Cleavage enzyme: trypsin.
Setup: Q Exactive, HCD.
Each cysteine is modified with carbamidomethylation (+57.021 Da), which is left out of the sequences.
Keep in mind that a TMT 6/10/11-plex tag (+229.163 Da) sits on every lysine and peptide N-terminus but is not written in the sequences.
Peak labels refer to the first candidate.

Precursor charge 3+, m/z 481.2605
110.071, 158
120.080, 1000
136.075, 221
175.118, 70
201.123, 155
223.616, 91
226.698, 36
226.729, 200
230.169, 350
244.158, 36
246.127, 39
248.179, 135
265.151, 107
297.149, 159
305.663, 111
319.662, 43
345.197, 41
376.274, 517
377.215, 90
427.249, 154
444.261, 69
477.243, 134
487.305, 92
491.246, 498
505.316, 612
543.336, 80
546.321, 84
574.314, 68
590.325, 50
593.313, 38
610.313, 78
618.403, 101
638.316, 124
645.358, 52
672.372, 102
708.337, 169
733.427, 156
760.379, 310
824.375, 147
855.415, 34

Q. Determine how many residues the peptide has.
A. 8 residues.

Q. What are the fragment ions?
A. y1 +K = 376.274, y2 +E = 505.316, y3 +I = 618.403, y4 +D = 733.427, b2 +M(ox)N = 491.246, b3 +F = 638.316, b5 +AD = 824.375, y2-H2O = 487.305, y2-H2O 2+ = 244.158, b2-CH4SO = 427.249, b3-CH4SO = 574.314, b4-CH4SO = 645.358, b5-CH4SO = 760.379, a3 = 610.313, imm. F = 120.080, whole tag = 230.169

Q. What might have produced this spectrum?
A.
1. M(ox)NFADIEK (confidence 99%)

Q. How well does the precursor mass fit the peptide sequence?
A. Calc. m/z 481.2636, error -6.4 ppm.

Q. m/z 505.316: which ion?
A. m/z 505.316 is identified as y2, representing the last 2 residues (EK), charge 1+.

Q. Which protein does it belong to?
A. Dihydrolipoyllysine-residue succinyltransferase component of 2-oxoglutarate dehydrogenase complex 1, mitochondrial (At5g55070, Q9FLQ4), residues 349 to 356; number of other genes with the same peptide: 4.

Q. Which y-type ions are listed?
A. y1, y2, y3 and y4.